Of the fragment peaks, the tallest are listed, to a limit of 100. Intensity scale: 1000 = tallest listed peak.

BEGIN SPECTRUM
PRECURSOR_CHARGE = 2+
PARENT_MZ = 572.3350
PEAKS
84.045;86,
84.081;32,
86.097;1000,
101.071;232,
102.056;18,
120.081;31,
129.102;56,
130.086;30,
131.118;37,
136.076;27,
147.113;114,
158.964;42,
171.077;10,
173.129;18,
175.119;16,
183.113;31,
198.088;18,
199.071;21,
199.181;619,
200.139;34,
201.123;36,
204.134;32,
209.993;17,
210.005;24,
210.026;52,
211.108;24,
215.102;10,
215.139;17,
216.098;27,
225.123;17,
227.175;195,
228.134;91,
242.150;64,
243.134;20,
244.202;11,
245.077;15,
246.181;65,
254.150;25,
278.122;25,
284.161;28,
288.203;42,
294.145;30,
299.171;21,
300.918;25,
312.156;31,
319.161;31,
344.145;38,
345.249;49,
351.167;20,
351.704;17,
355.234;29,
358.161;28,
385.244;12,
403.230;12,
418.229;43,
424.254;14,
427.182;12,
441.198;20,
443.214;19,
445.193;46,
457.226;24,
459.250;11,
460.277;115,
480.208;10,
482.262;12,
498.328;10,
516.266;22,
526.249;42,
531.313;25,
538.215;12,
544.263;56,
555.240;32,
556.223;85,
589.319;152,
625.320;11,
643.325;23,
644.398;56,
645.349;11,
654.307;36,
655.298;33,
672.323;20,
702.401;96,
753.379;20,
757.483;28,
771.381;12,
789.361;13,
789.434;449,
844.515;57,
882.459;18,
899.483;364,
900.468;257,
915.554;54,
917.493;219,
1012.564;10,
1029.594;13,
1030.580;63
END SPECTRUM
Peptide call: LLQSIEDVVK (99%)
PTMs: none; Error: +0.7 ppm; Cleavages seen: 9 of 9; Species: Candidatus Nitrosocaldus; Neutral mass: 1142.655 Da; Stretches of unproven order: none
Interpreted peaks: 84.045 = immonium E-H2O, 84.081 = immonium K-NH3, 86.097 = immonium L/I, 101.071 = immonium Q, 102.056 = immonium E, 129.102 = y1-H2O, 130.086 = y1-NH3, 147.113 = y1, 173.129 = int. SI-CO, 183.113 = int. SI-H2O, 198.088 = int. QS-H2O, 199.181 = a2, 201.123 = int. SI, 215.102 = int. DV, 215.139 = int. IE-CO, 216.098 = int. QS, 225.123 = int. IE-H2O, 227.175 = b2, 242.150 = int. LQ, 243.134 = int. IE, 245.077 = int. ED, 246.181 = y2, 344.145 = int. EDV, 345.249 = y3, 351.704 = y6++, 355.234 = b3, 358.161 = int. IED, 424.254 = b4-H2O, 443.214 = int. EDVV, 445.193 = int. SIED, 457.226 = int. IEDV, 459.250 = y8++, 460.277 = y4, 589.319 = y5, 702.401 = y6, 789.434 = y7, 899.483 = y8-H2O, 900.468 = y8-NH3, 917.493 = y8, 1012.564 = y9-H2O, 1030.580 = y9

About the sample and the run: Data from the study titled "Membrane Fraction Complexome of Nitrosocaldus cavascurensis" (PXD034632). The sample was obtained from Candidatus Nitrosocaldus cavascurensis. Sample conditions: material: cell membrane fraction; medium: freshwater medium with 1 mM ammonium chloride and 1 mM pyruvate; setting: bioreactor batch culture at 68 °C, pH 7.0; extract: n-dodecyl-beta-D-maltoside solubilized membrane proteins, blue-native PAGE gel bands. Proteins were digested with trypsin. Mass spectrometer: Q Exactive HF. The software merged each recognised isotope cluster into one peak at charge 1.